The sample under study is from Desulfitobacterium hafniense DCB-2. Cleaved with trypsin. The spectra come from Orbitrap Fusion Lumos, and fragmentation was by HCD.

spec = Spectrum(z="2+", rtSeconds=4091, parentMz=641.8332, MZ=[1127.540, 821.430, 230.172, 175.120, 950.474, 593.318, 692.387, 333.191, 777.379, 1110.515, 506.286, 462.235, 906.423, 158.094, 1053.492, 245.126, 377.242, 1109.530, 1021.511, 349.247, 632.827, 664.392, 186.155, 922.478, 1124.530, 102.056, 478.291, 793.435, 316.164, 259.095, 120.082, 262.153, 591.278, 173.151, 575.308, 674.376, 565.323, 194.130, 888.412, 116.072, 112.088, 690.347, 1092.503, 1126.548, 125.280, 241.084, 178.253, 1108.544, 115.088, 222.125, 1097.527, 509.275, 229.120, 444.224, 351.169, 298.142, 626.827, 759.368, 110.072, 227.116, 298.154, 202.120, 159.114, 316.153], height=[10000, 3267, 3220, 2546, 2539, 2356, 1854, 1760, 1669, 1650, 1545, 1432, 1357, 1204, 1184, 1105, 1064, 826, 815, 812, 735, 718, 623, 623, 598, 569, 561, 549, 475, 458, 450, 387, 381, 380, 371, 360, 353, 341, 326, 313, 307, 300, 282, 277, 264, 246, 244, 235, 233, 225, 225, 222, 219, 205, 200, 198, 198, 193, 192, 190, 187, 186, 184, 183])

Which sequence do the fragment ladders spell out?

Precursor neutral mass is 1281.652 Da (m/z 641.8332, charge state 2+).

y ions read from the C-terminal end; the starting point is water plus a proton (19.018):
y1 175.120: +156.102 = R
y2 262.153: +87.033 = S
y3 333.191: +71.038 = A
y4 462.235: +129.044 = E
y5 591.278: +129.043 = E
y6 690.347: +99.069 = V
y7 777.379: +87.032 = S
y8 906.423: +129.044 = E
MH+ exceeds the last y ion by 376.24, corresponding to F with the terminal +229.16

b ladder as read from the N-terminus, with a proton (1.007) as the base:
b1 377.242: +376.235 = F with the terminal +229.16
b2 506.286: +129.044 = E
b3 593.318: +87.032 = S
b4 692.387: +99.069 = V
b5 821.430: +129.043 = E
b6 950.474: +129.044 = E
b7 1021.511: +71.037 = A
b8 1108.544: +87.033 = S
Delta (MH+ - H2O - last b): 156.10 = R

Record: peptide (tmt)-FESVEEASR, matched; mass 1281.640 Da, calculated.

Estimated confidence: 99%
Fragment annotation: 102.056 imm. E | 112.088 imm. R-NH3 | 120.082 imm. F | 158.094 y1-NH3 | 175.120 y1 | 229.120 VE internal | 230.172 whole tag | 241.084 EE-H2O internal | 245.126 y2-NH3 | 259.095 EE internal | 262.153 y2 | 298.142 ESV-H2O internal | 316.153 ESV internal | 316.164 y3-NH3 | 333.191 y3 | 349.247 a1 | 377.242 b1 | 444.224 y4-H2O | 462.235 y4 | 478.291 a2 | 506.286 b2 | 565.323 a3 | 575.308 b3-H2O | 591.278 y5 | 593.318 b3 | 632.827 precursor-H2O²⁺ | 664.392 a4 | 674.376 b4-H2O | 690.347 y6 | 692.387 b4 | 759.368 y7-H2O | 777.379 y7 | 793.435 a5 | 821.430 b5 | 888.412 y8-H2O | 906.423 y8 | 922.478 a6 | 950.474 b6 | 1021.511 b7 | 1108.544 b8